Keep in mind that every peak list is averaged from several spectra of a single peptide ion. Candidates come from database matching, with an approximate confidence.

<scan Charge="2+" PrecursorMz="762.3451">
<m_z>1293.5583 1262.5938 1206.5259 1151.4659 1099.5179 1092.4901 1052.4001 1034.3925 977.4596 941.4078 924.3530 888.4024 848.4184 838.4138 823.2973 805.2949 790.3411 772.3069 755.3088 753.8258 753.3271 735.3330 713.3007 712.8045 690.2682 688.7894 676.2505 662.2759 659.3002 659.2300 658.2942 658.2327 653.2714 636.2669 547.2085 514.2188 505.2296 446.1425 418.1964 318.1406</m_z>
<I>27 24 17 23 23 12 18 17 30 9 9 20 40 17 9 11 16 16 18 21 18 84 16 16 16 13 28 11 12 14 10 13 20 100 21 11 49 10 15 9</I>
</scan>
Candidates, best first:
1) VMSNDELVMSGEGR (confidence 0.99)
PTMs: none | Share of listed intensity explained: 67% | Backbone bonds with an ion: 10 of 13
Assigned peaks: 636.2669 -> y(6), 735.3330 -> y(7), 505.2296 -> y(5), 848.4184 -> y(8), 977.4596 -> y(9), 676.2505 -> b(6), 1293.5583 -> y(12), 753.8258 -> prec-NH3 2+, 547.2085 -> b(5), 888.4024 -> b(8), 753.3271 -> prec-H2O 2+, 1206.5259 -> y(11), 713.3007 -> y(13) 2+ isotope, 772.3069 -> b(7)-NH3, 712.8045 -> y(13) 2+, 418.1964 -> y(4), 659.2300 -> b(6)-NH3, 658.2327 -> b(6)-H2O, 1092.4901 -> y(10), 446.1425 -> internal-SNDE, 318.1406 -> b(3)

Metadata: The sample was prepared from Zea mays. Fragmentation was done with CID.